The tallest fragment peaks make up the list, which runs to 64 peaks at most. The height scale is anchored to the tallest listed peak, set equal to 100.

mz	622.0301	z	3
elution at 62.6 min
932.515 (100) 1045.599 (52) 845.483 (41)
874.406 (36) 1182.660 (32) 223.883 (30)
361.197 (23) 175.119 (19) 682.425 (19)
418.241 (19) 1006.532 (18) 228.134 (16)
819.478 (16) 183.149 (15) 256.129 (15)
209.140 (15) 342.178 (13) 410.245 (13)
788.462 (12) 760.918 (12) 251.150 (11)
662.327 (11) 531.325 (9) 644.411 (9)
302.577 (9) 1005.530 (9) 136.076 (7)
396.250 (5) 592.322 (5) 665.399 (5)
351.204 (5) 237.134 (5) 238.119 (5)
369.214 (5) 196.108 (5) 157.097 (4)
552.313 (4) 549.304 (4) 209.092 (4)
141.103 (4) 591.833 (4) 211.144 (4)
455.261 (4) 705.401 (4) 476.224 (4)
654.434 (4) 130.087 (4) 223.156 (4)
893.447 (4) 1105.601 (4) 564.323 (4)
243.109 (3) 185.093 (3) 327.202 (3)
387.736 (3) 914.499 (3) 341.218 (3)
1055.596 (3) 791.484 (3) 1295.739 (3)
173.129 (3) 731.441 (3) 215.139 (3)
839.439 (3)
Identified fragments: {"int(GV)": 157.097, "y1": 175.119, "b2-NH3": 211.144, "int(IH-CO)": 223.156, "int(VQ)": 228.134, "int(QN)": 243.109, "int(IH)": 251.150, "int(VVQ)": 327.202, "int(VQN)": 342.178, "b7²⁺": 410.245, "y4": 418.241, "int(VQNI)": 455.261, "y5": 531.325, "b5-NH3": 552.313, "y12²⁺": 591.833, "y6": 644.411, "a6": 654.434, "b6-NH3": 665.399, "b6": 682.425, "y14²⁺": 705.401, "y7": 731.441, "y15-NH3²⁺": 760.918, "y8": 788.462, "a7": 791.484, "b7": 819.478, "y9": 845.483, "y10-H2O": 914.499, "y10": 932.515, "y11": 1045.599, "y12": 1182.660, "y13": 1295.739}
Rank 1: KVVQNIHLSGGSLLGVSR, probability 0.99
PTMs: none; Molecular formula: C81H142N26O24; Monoisotopic mass: 1863.0690 Da; Intensity explained: 62%; Backbone bonds with an ion: 12 of 17; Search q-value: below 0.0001; Protein: ATP-dependent 6-phosphofructokinase (PFK, A0A151RIK3); Residues: 234-251; Organism: Cajanus cajan; Observed mass: 1863.068 Da; Residues whose order the peaks leave open: K1-Q4, G15-S17

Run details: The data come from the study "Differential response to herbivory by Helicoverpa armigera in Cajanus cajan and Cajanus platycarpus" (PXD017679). The sample was obtained from Cajanus cajan. Leaf protein extraction, FASP digestion with trypsin, C18 stage-tip cleanup, LC-MS/MS on Q Exactive HF. Sample conditions: material: leaf. Proteins were subjected to digestion with trypsin. Instrument used: Q Exactive HF.